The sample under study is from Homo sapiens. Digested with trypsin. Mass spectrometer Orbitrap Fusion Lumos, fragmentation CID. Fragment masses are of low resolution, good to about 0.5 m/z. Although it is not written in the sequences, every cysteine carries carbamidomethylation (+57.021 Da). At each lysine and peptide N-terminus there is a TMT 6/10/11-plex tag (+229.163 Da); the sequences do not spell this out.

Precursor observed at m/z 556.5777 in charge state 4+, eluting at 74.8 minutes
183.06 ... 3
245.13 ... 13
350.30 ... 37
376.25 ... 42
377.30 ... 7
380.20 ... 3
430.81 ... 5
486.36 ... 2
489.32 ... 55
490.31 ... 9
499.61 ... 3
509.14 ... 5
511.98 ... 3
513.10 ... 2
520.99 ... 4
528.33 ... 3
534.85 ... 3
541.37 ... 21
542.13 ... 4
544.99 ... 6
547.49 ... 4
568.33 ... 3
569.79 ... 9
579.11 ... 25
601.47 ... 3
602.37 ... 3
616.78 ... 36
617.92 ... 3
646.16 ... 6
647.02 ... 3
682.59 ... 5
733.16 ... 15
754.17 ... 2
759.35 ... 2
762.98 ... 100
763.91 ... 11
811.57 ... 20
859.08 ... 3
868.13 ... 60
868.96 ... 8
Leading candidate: EGETITEVIHGEPIIK (99%)
PTMs: only the fixed ones; Calculated monoisotopic mass: 2222.2564 Da; Precursor mass error: +11.4 ppm; Intensity explained: 68%; Bonds covered: 8 of 15; Protein: Periostin (POSTN, Q15063); Species: Homo sapiens; Residues the ladder does not order: E1-T4, T6-V8, H10-E12
Labelled peaks:
183.06 ... 3 = none
245.13 ... 13 = y2++
350.30 ... 37 = y4++
376.25 ... 42 = y1
377.30 ... 7 = y1 iso1
380.20 ... 3 = none
430.81 ... 5 = none
486.36 ... 2 = none
489.32 ... 55 = y2
490.31 ... 9 = y2 iso1
499.61 ... 3 = none
509.14 ... 5 = none
511.98 ... 3 = none
513.10 ... 2 = none
520.99 ... 4 = none
528.33 ... 3 = none
534.85 ... 3 = none
541.37 ... 21 = none
542.13 ... 4 = none
544.99 ... 6 = none
547.49 ... 4 = none
568.33 ... 3 = y8++
569.79 ... 9 = none
579.11 ... 25 = none
601.47 ... 3 = b9++
602.37 ... 3 = none
616.78 ... 36 = none
617.92 ... 3 = none
646.16 ... 6 = b4
647.02 ... 3 = b4 iso1
682.59 ... 5 = none
733.16 ... 15 = y11++
754.17 ... 2 = none
759.35 ... 2 = b5
762.98 ... 100 = b12++
763.91 ... 11 = none
811.57 ... 20 = b13++
859.08 ... 3 = none
868.13 ... 60 = b14++
868.96 ... 8 = none